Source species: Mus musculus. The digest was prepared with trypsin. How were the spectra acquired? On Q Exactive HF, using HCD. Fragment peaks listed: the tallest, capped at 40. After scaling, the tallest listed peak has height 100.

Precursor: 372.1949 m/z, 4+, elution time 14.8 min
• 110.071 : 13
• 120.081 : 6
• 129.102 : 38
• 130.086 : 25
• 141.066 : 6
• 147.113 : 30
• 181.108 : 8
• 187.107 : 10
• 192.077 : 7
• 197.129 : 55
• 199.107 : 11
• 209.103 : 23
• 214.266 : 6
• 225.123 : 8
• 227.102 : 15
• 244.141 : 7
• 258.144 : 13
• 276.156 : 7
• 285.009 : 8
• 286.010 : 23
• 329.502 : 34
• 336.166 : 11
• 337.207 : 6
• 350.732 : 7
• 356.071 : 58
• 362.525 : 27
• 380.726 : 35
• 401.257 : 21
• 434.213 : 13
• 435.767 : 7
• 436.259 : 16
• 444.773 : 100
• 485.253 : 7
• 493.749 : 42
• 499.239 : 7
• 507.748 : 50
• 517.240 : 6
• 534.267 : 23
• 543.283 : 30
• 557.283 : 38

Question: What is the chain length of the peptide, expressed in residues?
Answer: 13 residues in total.

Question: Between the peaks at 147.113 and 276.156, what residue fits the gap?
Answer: With a residue mass of 129.043, glutamate (E) matches the gap of 129.043.

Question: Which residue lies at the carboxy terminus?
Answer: Lysine, symbol K.

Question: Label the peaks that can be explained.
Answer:
ion	m/z
b9 2+	507.748
b10 2+	557.283
y1-H2O	129.102
y1	147.113
y1-NH3	130.086
y2-H2O	258.144
b8 2+	434.213
Imm-H	110.071
y3 2+	187.107
b2	244.141
y2	276.156
b9-NH3 2+	499.239
Imm-F	120.081
b5	517.240

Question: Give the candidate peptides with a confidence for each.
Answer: RSESGHRGFVPEK (secure, 99%)

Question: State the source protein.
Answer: Thyroid hormone receptor-associated protein 3 (Thrap3, Q569Z6), residues 504 to 516.

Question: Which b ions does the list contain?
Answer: b2, b5, b8, b9 and b10.